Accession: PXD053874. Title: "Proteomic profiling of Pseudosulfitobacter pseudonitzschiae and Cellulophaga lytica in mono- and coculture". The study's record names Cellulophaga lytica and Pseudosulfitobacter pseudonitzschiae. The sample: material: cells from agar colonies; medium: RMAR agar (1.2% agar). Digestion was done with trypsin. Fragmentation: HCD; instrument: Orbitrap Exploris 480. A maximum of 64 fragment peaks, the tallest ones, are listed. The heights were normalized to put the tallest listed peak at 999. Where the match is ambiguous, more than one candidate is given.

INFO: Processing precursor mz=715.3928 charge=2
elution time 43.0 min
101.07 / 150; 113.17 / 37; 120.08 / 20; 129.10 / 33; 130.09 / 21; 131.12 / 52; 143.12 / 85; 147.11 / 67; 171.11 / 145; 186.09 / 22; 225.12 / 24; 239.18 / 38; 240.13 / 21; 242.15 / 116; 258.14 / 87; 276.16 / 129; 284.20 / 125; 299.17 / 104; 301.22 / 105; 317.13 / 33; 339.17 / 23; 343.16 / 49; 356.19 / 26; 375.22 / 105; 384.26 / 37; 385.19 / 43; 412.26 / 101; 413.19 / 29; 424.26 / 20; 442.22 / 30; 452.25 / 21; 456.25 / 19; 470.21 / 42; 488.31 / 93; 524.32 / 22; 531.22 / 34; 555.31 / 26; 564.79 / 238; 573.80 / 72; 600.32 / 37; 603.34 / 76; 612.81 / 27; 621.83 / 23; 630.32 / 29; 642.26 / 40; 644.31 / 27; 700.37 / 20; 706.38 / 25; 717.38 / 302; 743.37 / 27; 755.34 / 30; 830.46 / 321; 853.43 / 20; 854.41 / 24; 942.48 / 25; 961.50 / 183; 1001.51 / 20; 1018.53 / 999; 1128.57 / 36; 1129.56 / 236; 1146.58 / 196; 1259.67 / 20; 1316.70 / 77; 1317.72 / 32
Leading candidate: LGLQGMINDLVEK
Match probability: 0.99
Chemical formula: C62H108N16O20S
Mass error: +4.5 ppm
Backbone bonds with an ion: 12 of 12
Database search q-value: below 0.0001
Protein's organism: Cellulophaga lytica
Precursor neutral mass: 1428.771 Da
Residues the ladder does not order: none
Identified fragments:
m/z 101.07: imm(Q)
m/z 129.10: y1-H2O
m/z 130.09: y1-NH3
m/z 143.12: a2
m/z 147.11: y1
m/z 171.11: b2
m/z 186.09: int. QG
m/z 242.15: int. LQ
m/z 258.14: y2-H2O
m/z 276.16: y2
m/z 284.20: b3
m/z 299.17: int. GLQ
m/z 317.13: int. QGM
m/z 343.16: int. IND
m/z 356.19: int. GLQG
m/z 375.22: y3
m/z 384.26: a4
m/z 412.26: b4
m/z 452.25: b5-NH3
m/z 456.25: int. INDL
m/z 488.31: y4
m/z 564.79: y10-H2O(2+)
m/z 573.80: y10(2+)
m/z 600.32: b6
m/z 603.34: y5
m/z 621.83: y11-NH3(2+)
m/z 706.38: parent-H2O(2+)
m/z 717.38: y6
m/z 830.46: y7
m/z 942.48: b9
m/z 961.50: y8
m/z 1001.51: y9-NH3
m/z 1018.53: y9
m/z 1128.57: y10-H2O
m/z 1129.56: y10-NH3
m/z 1146.58: y10
m/z 1259.67: y11
m/z 1316.70: y12